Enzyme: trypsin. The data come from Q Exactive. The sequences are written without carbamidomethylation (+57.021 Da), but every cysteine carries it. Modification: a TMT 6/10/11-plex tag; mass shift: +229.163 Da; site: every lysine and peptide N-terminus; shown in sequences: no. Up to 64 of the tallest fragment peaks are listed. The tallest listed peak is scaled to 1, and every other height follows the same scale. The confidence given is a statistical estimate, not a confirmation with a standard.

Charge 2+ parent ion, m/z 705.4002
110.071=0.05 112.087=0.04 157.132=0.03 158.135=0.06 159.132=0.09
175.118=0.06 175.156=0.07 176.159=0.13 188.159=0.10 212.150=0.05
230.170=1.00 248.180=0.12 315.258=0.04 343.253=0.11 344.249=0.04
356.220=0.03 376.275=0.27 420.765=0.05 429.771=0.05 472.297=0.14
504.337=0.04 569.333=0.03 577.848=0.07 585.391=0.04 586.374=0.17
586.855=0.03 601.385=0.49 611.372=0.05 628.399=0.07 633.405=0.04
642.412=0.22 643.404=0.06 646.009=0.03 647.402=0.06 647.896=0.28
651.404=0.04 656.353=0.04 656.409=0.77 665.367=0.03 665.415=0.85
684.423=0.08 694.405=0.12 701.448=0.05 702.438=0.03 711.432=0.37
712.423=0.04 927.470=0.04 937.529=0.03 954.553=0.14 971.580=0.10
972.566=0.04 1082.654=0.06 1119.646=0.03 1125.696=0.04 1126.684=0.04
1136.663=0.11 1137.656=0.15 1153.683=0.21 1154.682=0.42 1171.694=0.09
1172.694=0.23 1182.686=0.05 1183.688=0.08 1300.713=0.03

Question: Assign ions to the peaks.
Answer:
376.275,y1
504.337,y2
601.385,y3
343.253,b1
472.297,b2
628.399,b3
684.423,y4-H3PO4
420.765,y5-H3PO4^2+
611.372,b3-NH3
711.432,b4-H3PO4
356.220,b4-H3PO4^2+
315.258,a1
656.409,p-H3PO4^2+
112.087,R-NH3 immonium
230.170,cleaved tag

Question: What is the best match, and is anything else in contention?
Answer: LERT(+79.97)PQK (confidence 99%)

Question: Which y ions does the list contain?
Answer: y1, y2 and y3.

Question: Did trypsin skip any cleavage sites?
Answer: 1, located after R3.

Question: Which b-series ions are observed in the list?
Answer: b1, b2 and b3.